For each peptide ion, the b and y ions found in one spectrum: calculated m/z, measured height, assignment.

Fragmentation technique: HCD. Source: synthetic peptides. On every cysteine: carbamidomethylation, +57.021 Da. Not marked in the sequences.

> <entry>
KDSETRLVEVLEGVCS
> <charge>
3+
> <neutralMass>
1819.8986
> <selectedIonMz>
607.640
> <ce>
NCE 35
mz I annotation
106.050 24 y_1
244.129 7 b_2
266.081 100 y_2
331.161 1 b_3
415.722 1 b_7^2
465.256 6 b_8^2
529.777 30 b_9^2
579.312 65 b_10^2
635.854 34 b_11^2
700.375 17 b_12^2
717.353 3 b_6
728.886 64 b_13^2
778.420 10 b_14^2
789.396 2 y_14^2
830.437 3 b_7
858.435 1 b_15^2
929.505 6 b_8
1058.548 10 b_9
1157.616 14 b_10
1270.700 3 b_11
1456.764 1 b_13

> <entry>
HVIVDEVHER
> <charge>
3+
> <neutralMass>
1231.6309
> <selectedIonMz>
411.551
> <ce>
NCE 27
mz I annotation
175.119 17 y_1
221.114 59 y_3^2
237.135 60 b_2
270.648 33 y_4^2
282.661 1 b_5^2
304.162 31 y_2
335.169 10 y_5^2
350.219 26 b_3
392.683 13 y_6^2
441.220 100 y_3
442.217 38 y_7^2
449.287 15 b_4
465.246 3 b_8^2
498.759 26 y_8^2
540.289 21 y_4
548.293 8 y_9^2
564.314 32 b_5
669.331 12 y_5
693.357 30 b_6
784.358 37 y_6
792.425 5 b_7
883.427 23 y_7
996.511 2 y_8

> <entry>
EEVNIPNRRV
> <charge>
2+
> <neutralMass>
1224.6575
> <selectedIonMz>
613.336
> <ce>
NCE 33
mz I annotation
259.092 65 b_2
274.187 10 y_2
321.196 10 y_5^2
358.161 18 b_3
377.738 12 y_6^2
430.288 4 y_3
434.759 45 y_7^2
472.204 31 b_4
484.293 100 y_8^2
548.815 53 y_9^2
554.797 71 b_9^2
585.288 12 b_5
641.384 29 y_5
754.468 4 y_6
868.511 10 y_7
952.485 6 b_8
967.580 4 y_8

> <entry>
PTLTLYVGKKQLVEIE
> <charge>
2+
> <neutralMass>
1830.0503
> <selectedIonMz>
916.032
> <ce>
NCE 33
mz I annotation
148.060 41 y_1
199.108 100 b_2
261.145 23 y_2
312.192 43 b_3
413.239 75 b_4
526.324 31 b_5
671.908 15 b_12^2
689.387 38 b_6
721.443 10 b_13^2
760.440 10 y_13^2
785.964 14 b_14^2
788.455 13 b_7
816.982 6 y_14^2
858.493 15 y_7
1043.609 29 y_9
1142.678 31 y_10
1305.741 27 y_11
1342.809 9 b_12
1418.825 13 y_12
1441.878 10 b_13
1519.873 9 y_13
1570.920 7 b_14

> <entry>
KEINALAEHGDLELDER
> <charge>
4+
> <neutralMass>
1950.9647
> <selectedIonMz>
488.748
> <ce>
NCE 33
mz I annotation
175.119 25 y_1
258.145 6 b_2
266.640 6 y_4^2
304.162 100 y_2
371.229 9 b_3
419.188 62 y_3
485.272 7 b_4
503.769 6 b_9^2
532.273 49 y_4
542.257 19 y_9^2
556.309 33 b_5
589.794 71 b_11^2
642.297 10 y_11^2
646.336 11 b_12^2
661.315 8 y_5
669.393 3 b_6
698.839 2 y_12^2
710.857 13 b_13^2
774.399 7 y_6
869.473 8 b_8
889.426 2 y_7
946.448 16 y_8
1006.532 1 b_9
1083.506 2 y_9

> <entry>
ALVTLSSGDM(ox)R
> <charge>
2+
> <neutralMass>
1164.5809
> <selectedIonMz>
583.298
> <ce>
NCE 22
mz I annotation
175.119 2 y_1
185.128 70 b_2
284.197 47 b_3
322.154 9 y_2
385.245 35 b_4
391.179 4 y_7^2
437.181 4 y_3
441.703 12 y_8^2
491.237 55 y_9^2
494.203 27 y_4
498.329 26 b_5
547.779 3 y_10^2
581.235 39 y_5
585.361 10 b_6
668.267 100 y_6
672.393 2 b_7
781.351 30 y_7
882.399 59 y_8
981.467 17 y_9

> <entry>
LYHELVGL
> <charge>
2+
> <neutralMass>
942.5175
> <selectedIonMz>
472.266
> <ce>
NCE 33
mz I annotation
132.102 74 y_1
189.123 98 y_2
272.132 1 b_4^2
288.192 3 y_3
328.674 1 b_5^2
414.214 39 b_3
543.256 100 b_4
656.340 62 b_5
667.377 2 y_6
755.409 15 b_6
812.430 11 b_7

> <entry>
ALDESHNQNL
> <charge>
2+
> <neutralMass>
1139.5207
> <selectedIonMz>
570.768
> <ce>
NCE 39
mz I annotation
132.102 20 y_1
185.128 100 b_2
246.145 16 y_2
300.155 32 b_3
374.203 2 y_3
429.198 2 b_4
448.199 2 b_8^2
488.246 6 y_4
516.230 2 b_5
625.305 46 y_5
653.289 25 b_6
767.332 35 b_7
841.380 8 y_7
895.390 24 b_8
956.407 26 y_8
1009.433 7 b_9

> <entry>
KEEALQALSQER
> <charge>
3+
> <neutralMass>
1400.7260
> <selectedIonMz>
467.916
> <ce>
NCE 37
mz I annotation
175.119 26 y_1
258.145 9 b_2
286.158 2 b_5^2
304.162 7 y_2
316.672 1 y_5^2
350.187 1 b_6^2
387.187 6 b_3
432.220 14 y_3
458.225 32 b_4
519.252 100 y_4
571.309 34 b_5
614.314 5 b_11^2
632.336 38 y_5
699.367 11 b_6
703.373 42 y_6
770.404 8 b_7
831.432 3 y_7

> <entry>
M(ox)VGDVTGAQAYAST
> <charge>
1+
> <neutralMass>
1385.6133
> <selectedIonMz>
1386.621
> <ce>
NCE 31
mz I annotation
247.111 27 b_2
304.133 20 b_3
419.159 100 b_4
518.228 44 b_5
619.276 36 b_6
640.294 15 y_6
676.297 23 b_7
747.334 57 b_8
875.393 53 b_9
1109.493 15 b_11

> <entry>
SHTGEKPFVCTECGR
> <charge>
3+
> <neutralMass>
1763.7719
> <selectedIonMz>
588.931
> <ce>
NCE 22
mz I annotation
225.098 39 b_2
326.146 7 b_3
391.650 5 y_6^2
392.171 2 y_3
442.717 3 b_8^2
492.251 9 b_9^2
512.210 2 b_5
563.244 7 y_9^2
572.266 5 b_10^2
622.261 6 y_5
627.292 4 y_10^2
640.305 1 b_6
687.311 1 b_12^2
691.813 1 y_11^2
720.324 28 y_12^2
770.848 100 y_13^2
782.292 11 y_6
881.360 3 y_7
1125.482 4 y_9

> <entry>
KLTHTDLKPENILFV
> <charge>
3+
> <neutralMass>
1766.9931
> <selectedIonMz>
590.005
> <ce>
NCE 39
mz I annotation
118.086 57 y_1
242.186 11 b_2
265.155 100 y_2
343.234 9 b_3
348.687 6 b_6^2
405.229 4 b_7^2
480.293 26 b_4
581.341 9 b_5
582.325 17 b_10^2
639.346 22 b_11^2
695.888 15 b_12^2
696.367 39 b_6
713.390 4 y_12^2
809.452 32 b_7
937.547 21 b_8
1163.642 3 b_10

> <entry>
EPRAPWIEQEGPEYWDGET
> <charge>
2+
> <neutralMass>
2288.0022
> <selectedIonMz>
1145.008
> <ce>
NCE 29
mz I annotation
120.066 4 y_1
227.103 33 b_2
249.108 7 y_2
383.204 26 b_3
421.157 11 y_4
454.241 50 b_4
607.236 65 y_5
695.841 6 b_12^2
737.373 42 b_6
760.362 14 b_13^2
770.299 22 y_6
841.894 14 b_14^2
850.457 96 b_7
934.934 25 b_15^2
979.500 75 b_8
992.447 6 b_16^2
996.395 36 y_8
1020.958 20 b_17^2
1053.416 49 y_9
1085.479 19 b_18^2
1107.558 77 b_9
1182.459 12 y_10
1236.601 100 b_10
1293.622 68 b_11
1310.517 13 y_11
1390.675 19 b_12
1439.560 6 y_12
1519.718 68 b_13
1682.781 47 b_14
1868.860 11 b_15

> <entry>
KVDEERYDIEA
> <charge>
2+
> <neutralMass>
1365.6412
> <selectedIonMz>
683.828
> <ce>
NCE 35
mz I annotation
219.098 6 y_2
228.171 18 b_2
332.182 3 y_3
343.198 12 b_3
518.241 100 b_8^2
574.783 15 b_9^2
639.304 21 b_10^2
757.384 3 b_6
766.373 15 y_6
895.416 24 y_7
1024.458 30 y_8
1035.474 36 b_8
1139.485 91 y_9
1148.558 6 b_9
1238.554 48 y_10